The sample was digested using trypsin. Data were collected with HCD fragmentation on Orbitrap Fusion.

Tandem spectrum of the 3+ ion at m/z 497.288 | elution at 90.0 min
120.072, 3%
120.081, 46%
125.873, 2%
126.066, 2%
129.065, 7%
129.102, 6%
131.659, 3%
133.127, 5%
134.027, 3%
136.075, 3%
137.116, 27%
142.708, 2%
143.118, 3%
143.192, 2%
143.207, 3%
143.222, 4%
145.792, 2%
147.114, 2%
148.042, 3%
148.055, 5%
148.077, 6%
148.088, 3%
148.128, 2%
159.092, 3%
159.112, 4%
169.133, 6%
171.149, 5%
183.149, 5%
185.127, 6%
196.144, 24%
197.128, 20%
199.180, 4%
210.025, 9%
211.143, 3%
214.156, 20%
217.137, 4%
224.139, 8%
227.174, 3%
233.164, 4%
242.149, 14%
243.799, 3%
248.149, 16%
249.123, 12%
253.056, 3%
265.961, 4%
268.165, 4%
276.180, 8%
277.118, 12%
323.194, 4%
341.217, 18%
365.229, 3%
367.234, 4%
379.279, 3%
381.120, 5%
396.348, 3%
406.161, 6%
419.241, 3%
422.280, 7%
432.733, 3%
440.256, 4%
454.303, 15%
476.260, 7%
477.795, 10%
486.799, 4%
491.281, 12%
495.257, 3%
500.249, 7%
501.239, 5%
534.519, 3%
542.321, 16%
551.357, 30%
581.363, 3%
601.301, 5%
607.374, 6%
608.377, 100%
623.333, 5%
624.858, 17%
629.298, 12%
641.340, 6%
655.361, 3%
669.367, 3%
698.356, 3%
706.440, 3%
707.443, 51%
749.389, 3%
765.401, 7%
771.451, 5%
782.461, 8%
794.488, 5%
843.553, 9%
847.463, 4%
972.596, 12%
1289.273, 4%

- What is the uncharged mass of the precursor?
  Applying (m/z − 1.00728) × 3 yields 1488.842 Da.

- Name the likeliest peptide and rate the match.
  QIFEEK[Label:13C(6)15N(2)]VGPLVGR[Label:13C(6)15N(4)] - 0.99

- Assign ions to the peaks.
  m/z 185.127: y1+
m/z 341.217: y3+
m/z 454.303: y4+
m/z 551.357: y5+
m/z 276.180: y5++
m/z 608.377: y6+
m/z 707.443: y7+
m/z 843.553: y8+
m/z 422.280: y8++
m/z 972.596: y9+
m/z 486.799: y9++
m/z 242.149: b2+
m/z 624.858: b11++
m/z 477.795: y9-H2O++
m/z 542.321: y10-H2O++
m/z 224.139: b2-H2O+
m/z 500.249: b4-H2O+
m/z 501.239: b4-NH3+
m/z 629.298: b5-H2O+
m/z 765.401: b6-H2O+
m/z 214.156: a2+
m/z 491.281: p-H2O+++
m/z 183.149: int. PL-CO
m/z 211.143: int. PL
m/z 249.123: int. FE-CO
m/z 268.165: int. GPL
m/z 277.118: int. FE
m/z 365.229: int. EK[Label:13C(6)15N(2)]V
m/z 367.234: int. VGPL
m/z 406.161: int. FEE
m/z 120.081: immonium F

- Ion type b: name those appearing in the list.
  b2 and b11.

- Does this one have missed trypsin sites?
  There are none.

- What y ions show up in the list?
  y1, y3, y4, y5, y6, y7, y8 and y9.